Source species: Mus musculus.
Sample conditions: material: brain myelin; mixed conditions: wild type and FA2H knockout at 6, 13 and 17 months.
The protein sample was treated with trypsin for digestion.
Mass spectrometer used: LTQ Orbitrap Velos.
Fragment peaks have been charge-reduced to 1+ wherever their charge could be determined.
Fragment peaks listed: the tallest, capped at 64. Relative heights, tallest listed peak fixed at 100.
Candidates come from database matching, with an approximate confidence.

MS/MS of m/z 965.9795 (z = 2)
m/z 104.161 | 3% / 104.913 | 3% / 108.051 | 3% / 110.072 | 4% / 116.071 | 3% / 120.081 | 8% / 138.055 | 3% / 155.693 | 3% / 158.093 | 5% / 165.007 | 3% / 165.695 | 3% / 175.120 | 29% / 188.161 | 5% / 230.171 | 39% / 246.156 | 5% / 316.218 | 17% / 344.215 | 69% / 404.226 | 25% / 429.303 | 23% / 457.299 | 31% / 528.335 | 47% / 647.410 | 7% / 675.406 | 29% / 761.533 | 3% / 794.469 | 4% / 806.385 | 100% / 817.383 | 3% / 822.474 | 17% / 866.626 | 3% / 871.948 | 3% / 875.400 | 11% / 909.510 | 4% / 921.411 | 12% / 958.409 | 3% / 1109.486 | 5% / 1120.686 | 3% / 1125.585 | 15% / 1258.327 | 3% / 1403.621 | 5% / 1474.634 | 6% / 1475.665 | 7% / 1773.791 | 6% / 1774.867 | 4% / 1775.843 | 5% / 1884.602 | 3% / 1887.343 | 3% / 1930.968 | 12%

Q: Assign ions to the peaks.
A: y(1) +R at 175.12, y(2) +A at 246.16, y(4) +GT at 404.23, y(7) +C[Propionamide]VE at 806.39, y(8) +N[Deamidated] at 921.41, y(10) +ST at 1109.49, y(12) +FF at 1403.62, b(1) +[TMT6plex]-N at 344.22, b(2) +I at 457.30, b(3) +A at 528.34, b(4) +F at 675.41, b(5) +F at 822.47, b(6) +S at 909.51, b(8) +TN[Deamidated] at 1125.59, y(1)-NH3 at 158.09, a(1) at 316.22, a(2) at 429.30, a(4) at 647.41, precursor at 1930.97, imm(F) at 120.08, whole tag at 230.17

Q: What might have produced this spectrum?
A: {"[TMT6plex]-NIAFFSTN[Deamidated]C[Propionamide]VEGTAR": "99%"}

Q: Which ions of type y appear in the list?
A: y1, y2, y4, y7, y8, y10 and y12.

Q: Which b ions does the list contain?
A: b1, b2, b3, b4, b5, b6 and b8.